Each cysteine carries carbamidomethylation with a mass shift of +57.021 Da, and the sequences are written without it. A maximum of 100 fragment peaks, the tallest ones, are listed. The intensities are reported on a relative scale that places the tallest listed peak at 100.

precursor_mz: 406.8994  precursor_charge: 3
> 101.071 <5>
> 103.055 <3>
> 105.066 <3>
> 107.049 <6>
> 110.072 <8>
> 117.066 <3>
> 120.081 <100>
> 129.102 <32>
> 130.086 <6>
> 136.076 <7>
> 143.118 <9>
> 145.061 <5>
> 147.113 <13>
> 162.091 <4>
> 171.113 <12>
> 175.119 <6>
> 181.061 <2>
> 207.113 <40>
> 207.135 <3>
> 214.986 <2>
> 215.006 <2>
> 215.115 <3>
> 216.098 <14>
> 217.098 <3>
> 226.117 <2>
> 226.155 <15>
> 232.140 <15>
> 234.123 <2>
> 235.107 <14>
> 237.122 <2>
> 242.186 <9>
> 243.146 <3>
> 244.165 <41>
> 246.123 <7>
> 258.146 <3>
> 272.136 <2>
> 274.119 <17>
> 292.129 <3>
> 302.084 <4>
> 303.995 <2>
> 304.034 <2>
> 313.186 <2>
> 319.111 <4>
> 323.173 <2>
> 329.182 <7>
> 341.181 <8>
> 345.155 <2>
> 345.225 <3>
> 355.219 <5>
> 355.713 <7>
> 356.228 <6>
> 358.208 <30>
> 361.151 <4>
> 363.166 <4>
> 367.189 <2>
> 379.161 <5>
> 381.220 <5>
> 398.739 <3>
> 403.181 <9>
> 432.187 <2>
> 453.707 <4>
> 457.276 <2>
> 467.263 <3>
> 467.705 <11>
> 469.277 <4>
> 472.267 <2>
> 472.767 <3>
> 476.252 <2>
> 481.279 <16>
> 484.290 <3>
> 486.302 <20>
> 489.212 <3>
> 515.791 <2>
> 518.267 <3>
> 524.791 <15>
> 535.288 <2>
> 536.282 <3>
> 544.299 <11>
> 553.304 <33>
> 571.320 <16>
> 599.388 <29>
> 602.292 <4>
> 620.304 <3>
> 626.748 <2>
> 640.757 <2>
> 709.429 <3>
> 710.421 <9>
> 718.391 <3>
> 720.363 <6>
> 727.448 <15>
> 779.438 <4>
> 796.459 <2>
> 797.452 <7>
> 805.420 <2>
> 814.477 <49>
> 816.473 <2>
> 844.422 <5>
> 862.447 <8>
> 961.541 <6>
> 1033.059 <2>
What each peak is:
101.071: imm(Q)
117.066: int GS-CO
120.081: imm(F)
129.102: y1-H2O
130.086: y1-NH3
143.118: a2
145.061: int GS
147.113: y1
171.113: b2
207.113: int SF-CO
216.098: int SQ
217.098: int SF-H2O
226.155: y2-H2O
235.107: int SF
242.186: int LK
243.146: int KN
244.165: y2
258.146: b3
274.119: int GSF-H2O
292.129: int GSF
329.182: int SQL
341.181: y3-NH3
345.155: int FSQ-H2O
355.713: y6-NH3(2+)
356.228: int LKN
358.208: y3
363.166: int FSQ
379.161: int GSFS
398.739: y7-H2O(2+)
457.276: int SQLK
469.277: y4-NH3
472.267: y8-H2O(2+)
472.767: y8-NH3(2+)
476.252: int FSQL
481.279: y8(2+)
484.290: int QLKN
486.302: y4
515.791: y9-H2O(2+)
524.791: y9(2+)
544.299: y10-H2O(2+)
553.304: y10(2+)
599.388: y5
602.292: b6-H2O
620.304: b6
710.421: y6-NH3
727.448: y6
797.452: y7-NH3
814.477: y7
961.541: y8
Peptide candidates:
1) LGSFSQLKNPK (confidence 99%)
Theoretical neutral mass: 1217.6768 Da
Bond coverage: 10 of 10
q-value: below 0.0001
From protein: Glutamine--fructose-6-phosphate aminotransferase [isomerizing] (glmS, A0AAI8MKF6)
Position in protein: 220-230
Protein's organism: Helicobacter cinaedi

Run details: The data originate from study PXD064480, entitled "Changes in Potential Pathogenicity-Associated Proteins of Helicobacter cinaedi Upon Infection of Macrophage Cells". The material is from Helicobacter cinaedi CCUG 18818 = ATCC BAA-847. Sample details: strain: ATCC BAA-847. Digested with trypsin. Mass spectrometer: Q Exactive HF.